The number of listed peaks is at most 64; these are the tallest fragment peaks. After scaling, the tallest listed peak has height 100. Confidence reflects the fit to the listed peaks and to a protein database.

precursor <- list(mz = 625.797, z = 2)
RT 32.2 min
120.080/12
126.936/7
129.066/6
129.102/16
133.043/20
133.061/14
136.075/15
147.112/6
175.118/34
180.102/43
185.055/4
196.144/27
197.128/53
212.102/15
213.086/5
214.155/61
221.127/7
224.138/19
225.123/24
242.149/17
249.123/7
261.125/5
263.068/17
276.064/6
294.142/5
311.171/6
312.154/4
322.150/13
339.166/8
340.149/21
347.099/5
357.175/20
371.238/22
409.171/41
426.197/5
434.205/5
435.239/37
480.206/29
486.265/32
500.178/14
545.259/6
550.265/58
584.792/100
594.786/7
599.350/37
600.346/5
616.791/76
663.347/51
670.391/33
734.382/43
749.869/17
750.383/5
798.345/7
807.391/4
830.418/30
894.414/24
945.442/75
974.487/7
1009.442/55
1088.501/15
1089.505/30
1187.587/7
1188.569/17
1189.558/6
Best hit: QLDC[+57.0215]ALDLM[+15.9949]R, confident, 99%
Mods: carbamidomethylation on C4 and oxidation on M9 | Chemical formula: C50H87N15O18S2 | Theoretical neutral mass: 1249.5795 Da | Intensity explained: 57% | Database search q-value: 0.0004 | From protein: F-actin-capping protein subunit beta (CAPZB, A0A2B4RPB8) | Precursor neutral mass: 1249.579 Da
Explained peaks: 133.04 (imm. C(cam)) | 175.12 (y1) | 214.16 (a2) | 224.14 (b2-H2O) | 225.12 (b2-NH3) | 242.15 (b2) | 261.13 (int(LM[+15.9949])) | 276.06 (int(DC[+57.0215])) | 322.15 (y2) | 339.17 (b3-H2O) | 340.15 (b3-NH3) | 347.10 (int(DC[+57.0215]A)) | 357.18 (b3) | 371.24 (y3-CH4SO) | 435.24 (y3) | 486.27 (y4-CH4SO) | 500.18 (b4-NH3) | 550.27 (y4) | 599.35 (y5-CH4SO) | 616.79 (parent-H2O 2+) | 663.35 (y5) | 734.38 (y6) | 798.35 (b7-H2O) | 830.42 (y7-CH4SO) | 894.41 (y7) | 945.44 (y8-CH4SO) | 1009.44 (y8)

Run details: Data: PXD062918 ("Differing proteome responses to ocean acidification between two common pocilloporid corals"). Derived from Stylophora pistillata. The study asks how two pocilloporid corals, Stylophora pistillata and Pocillopora damicornis, adjust their proteomes to ocean acidification. Colonies were kept for about two months in seawater at control (~480 ppm), moderate (~940 ppm) or high (~2800 ppm) pCO2, and whole-body tissue was analysed by label-free quantitative proteomics with three or more replicates per species and treatment. Recorded for this sample: material: whole body tissue; treatment: seawater pCO2 ~940 ppm; time: 62 days; medium: seawater at 28 C; method: Q Exactive HF, label-free. Digested with trypsin. Acquired with HCD fragmentation.